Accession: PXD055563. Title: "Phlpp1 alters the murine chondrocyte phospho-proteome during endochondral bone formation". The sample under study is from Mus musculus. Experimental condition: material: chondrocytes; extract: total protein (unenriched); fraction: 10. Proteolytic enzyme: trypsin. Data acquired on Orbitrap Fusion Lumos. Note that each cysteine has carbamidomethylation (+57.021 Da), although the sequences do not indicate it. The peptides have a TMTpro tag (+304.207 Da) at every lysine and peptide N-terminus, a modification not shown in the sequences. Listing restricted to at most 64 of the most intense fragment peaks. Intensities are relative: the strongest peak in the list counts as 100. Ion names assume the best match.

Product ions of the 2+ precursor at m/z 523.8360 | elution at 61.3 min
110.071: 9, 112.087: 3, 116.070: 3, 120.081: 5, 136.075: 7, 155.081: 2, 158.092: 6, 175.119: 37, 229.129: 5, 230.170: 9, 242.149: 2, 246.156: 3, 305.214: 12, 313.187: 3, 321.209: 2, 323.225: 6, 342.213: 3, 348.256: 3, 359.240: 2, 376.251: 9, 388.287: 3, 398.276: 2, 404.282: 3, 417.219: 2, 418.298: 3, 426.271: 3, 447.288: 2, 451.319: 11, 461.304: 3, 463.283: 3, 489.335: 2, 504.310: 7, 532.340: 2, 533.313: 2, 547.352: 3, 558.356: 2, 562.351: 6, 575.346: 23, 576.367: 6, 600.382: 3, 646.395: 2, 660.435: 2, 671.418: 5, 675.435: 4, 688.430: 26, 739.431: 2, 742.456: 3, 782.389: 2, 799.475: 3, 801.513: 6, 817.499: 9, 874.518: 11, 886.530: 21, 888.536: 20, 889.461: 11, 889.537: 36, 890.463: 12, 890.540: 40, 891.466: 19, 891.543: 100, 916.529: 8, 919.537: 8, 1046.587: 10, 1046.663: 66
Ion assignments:
ion	m/z
y1	175.119
y2	246.156
y3	359.240
y6	600.382
y7	671.418
b1	376.251
b2	447.288
b3	504.310
b4	575.346
b5	688.430
b6	801.513
y1-NH3	158.092
y2-NH3	229.129
y3-NH3	342.213
a1	348.256
a4	547.352
a5	660.435
prec	1046.663
internal GAL	242.149
internal AGAL	313.187
immonium R-NH3	112.087
intact tag	305.214
Peptide candidates:
1) AAGALLAR	0.99
Mods: only the fixed ones
Chemical formula: C40[13C]7H84N12[15N]2O12
Mass error: +0.6 ppm
Bond coverage: 7 of 7
Taxon: Mus musculus
Precursor neutral mass: 1045.657 Da
Order not fixed by the main ion series: none